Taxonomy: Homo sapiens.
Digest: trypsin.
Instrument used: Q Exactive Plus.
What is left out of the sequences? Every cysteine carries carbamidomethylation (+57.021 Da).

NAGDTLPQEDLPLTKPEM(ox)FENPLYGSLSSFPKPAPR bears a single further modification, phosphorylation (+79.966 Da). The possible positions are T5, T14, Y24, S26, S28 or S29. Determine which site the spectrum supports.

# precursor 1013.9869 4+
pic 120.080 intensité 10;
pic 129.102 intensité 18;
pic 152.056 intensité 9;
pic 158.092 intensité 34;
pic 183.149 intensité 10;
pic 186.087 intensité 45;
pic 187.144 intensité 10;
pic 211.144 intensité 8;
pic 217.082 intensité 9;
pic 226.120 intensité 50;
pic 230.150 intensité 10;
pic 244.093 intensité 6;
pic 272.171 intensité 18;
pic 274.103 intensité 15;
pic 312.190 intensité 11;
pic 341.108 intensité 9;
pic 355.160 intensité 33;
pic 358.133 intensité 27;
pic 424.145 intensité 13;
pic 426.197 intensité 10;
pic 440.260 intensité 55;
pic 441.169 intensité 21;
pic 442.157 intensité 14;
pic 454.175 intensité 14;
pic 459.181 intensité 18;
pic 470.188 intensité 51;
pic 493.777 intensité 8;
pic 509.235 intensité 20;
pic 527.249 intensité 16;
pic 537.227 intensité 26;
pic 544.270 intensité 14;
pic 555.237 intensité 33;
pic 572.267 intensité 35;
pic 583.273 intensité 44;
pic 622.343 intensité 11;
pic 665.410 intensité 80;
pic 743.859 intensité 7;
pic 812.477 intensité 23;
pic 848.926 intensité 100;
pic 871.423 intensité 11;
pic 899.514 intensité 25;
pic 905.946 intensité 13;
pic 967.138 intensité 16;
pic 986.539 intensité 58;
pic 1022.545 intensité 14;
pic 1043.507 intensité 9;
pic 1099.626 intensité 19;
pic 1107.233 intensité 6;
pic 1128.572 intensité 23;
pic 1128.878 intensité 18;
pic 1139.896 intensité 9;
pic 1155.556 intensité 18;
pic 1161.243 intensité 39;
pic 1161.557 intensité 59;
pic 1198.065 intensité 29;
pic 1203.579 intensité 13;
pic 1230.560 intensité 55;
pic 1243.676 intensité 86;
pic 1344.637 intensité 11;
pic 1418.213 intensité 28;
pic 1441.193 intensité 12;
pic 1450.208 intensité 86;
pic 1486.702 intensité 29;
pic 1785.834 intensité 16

On the basis of y12²⁺ at 622.343 and y12 at 1243.676, the site that fits is Y24, not S26. Placement on Y24 fits y9 at 986.539, y10 at 1099.626 and y12 at 1243.676; placement on S28 does not. When tested against y8 at 899.514, y9 at 986.539 and y12 at 1243.676, the placement at Y24 holds and the placement at S29 does not. The site is Y24: NAGDTLPQEDLPLTKPEM(ox)FENPLY(ph)GSLSSFPKPAPR.

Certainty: 99%
What each peak is: immonium F at 120.080; a2 at 158.092; internal-LP-CO at 183.149; b2 at 186.087; internal-LP at 211.144; internal-DT at 217.082; internal-PQ at 226.120; internal-TK at 230.150; internal-EN at 244.093; y2 at 272.171; internal-GDT at 274.103; internal-TLP at 312.190; b4-NH3 at 341.108; internal-PQE at 355.160; b4 at 358.133; y4 at 440.260; b5-H2O at 441.169; b5-NH3 at 442.157; internal-PLY(ph) at 454.175; b5 at 459.181; internal-PQED at 470.188; y9²⁺ at 493.777; a6 at 544.270; b6-NH3 at 555.237; b6 at 572.267; internal-PQEDL at 583.273; y12²⁺ at 622.343; y6 at 665.410; y13²⁺ at 743.859; y7 at 812.477; y15²⁺ at 848.926; y8 at 899.514; y16²⁺ at 905.946; y25³⁺ at 967.138; y9 at 986.539; y10 at 1099.626; y29³⁺ at 1128.878; y30³⁺ at 1161.243; y21²⁺ at 1230.560; y12 at 1243.676; y25-CH4SO²⁺ at 1418.213; y25-H2O²⁺ at 1441.193; y25²⁺ at 1450.208; y13 at 1486.702